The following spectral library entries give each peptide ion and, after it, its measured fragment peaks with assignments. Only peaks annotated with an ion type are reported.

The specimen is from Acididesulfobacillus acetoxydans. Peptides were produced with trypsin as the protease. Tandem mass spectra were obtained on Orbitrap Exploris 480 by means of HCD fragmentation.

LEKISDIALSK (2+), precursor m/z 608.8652
102.056 = 9 immonium E
129.103 = 60 y1-H2O+
147.114 = 12 y1+
215.140 = 100 a2+
225.125 = 8 b2-H2O+
234.147 = 10 y2+
243.135 = 25 b2+
484.317 = 5 b4+
487.801 = 18 y9++
531.354 = 6 y5+
733.416 = 27 y7+
846.499 = 23 y8+
Certainty: 99%

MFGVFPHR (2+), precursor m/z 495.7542
104.053 = 53 immonium M
110.072 = 24 immonium H
120.081 = 36 immonium F
175.119 = 30 y1+
205.100 = 7 int. FG
251.123 = 64 a2+
279.119 = 15 b2+
304.167 = 8 int. FGV
336.139 = 25 b3+
392.206 = 6 y3-NH3+
409.237 = 29 y3+
430.236 = 6 y7++
556.302 = 43 y4+
655.372 = 9 y5+
712.393 = 100 y6+
859.467 = 33 y7+
Certainty: 99%